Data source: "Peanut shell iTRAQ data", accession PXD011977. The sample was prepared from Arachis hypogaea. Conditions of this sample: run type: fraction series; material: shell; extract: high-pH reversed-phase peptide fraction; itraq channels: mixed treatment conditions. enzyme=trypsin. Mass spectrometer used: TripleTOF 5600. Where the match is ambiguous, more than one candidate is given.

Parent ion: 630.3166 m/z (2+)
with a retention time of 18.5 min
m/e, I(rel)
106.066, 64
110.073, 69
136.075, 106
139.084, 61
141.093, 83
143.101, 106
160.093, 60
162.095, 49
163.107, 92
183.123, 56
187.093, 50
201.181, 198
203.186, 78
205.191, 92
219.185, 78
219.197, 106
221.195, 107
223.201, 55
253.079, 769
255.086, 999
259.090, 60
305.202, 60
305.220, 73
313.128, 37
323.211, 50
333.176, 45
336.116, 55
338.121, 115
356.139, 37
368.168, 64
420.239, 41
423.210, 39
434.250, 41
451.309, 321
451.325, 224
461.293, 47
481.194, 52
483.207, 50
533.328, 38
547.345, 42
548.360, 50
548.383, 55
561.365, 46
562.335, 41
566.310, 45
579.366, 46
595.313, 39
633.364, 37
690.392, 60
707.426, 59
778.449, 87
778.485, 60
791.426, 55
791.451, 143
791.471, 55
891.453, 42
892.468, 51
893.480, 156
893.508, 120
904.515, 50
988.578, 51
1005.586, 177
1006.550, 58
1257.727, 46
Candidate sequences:
#1 (+304.21)-DIEFM(+15.99)ER	80%
#2 anything else	20%
Precursor neutral mass: 1258.619 Da
Peak identities:
- 420.239: b(1)
- 533.328: b(2)
- 791.426: b(4)-H2O
- 892.468: b(5)-CH4SO